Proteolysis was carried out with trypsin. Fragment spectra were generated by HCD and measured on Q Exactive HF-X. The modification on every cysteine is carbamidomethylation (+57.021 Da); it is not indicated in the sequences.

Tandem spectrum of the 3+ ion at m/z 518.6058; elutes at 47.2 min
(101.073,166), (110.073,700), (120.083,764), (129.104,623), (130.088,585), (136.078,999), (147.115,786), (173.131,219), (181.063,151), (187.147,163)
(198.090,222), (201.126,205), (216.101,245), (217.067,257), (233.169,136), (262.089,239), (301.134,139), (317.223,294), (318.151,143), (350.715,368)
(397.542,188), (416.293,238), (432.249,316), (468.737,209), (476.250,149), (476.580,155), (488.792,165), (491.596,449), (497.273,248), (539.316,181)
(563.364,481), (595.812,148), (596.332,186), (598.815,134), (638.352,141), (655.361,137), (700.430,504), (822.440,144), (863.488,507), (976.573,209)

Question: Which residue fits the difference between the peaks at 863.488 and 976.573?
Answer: With a residue mass of 113.084, leucine or isoleucine (L/I) matches the gap of 113.085.

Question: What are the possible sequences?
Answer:
1) M[+15.9949]NTNTLYHFVGIK (prob. 0.99)

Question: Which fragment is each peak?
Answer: 110.07 -> immonium H, 120.08 -> immonium F, 129.10 -> y(1)-H2O, 130.09 -> y(1)-NH3, 136.08 -> immonium Y, 147.12 -> y(1), 198.09 -> b(2)-CH4SO, 216.10 -> NT internal, 262.09 -> b(2), 301.13 -> YH internal, 317.22 -> y(3), 350.72 -> y(6)^2, 416.29 -> y(4), 432.25 -> y(7)^2, 488.79 -> y(8)^2, 497.27 -> precursor-CH4SO^3, 539.32 -> y(9)^2, 563.36 -> y(5), 596.33 -> y(10)^2, 638.35 -> y(11)-NH3^2, 700.43 -> y(6), 863.49 -> y(7), 976.57 -> y(8)

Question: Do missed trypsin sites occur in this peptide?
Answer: It has none.

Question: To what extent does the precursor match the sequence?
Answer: The theoretical m/z is 518.5975, which gives an error of +15.9 ppm.

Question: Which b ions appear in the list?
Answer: b2.

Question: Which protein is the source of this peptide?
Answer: UDP-N-acetylmuramate--L-alanine ligase (murC, A0AAW8RB66, Carnobacterium divergens), residues 1 to 13.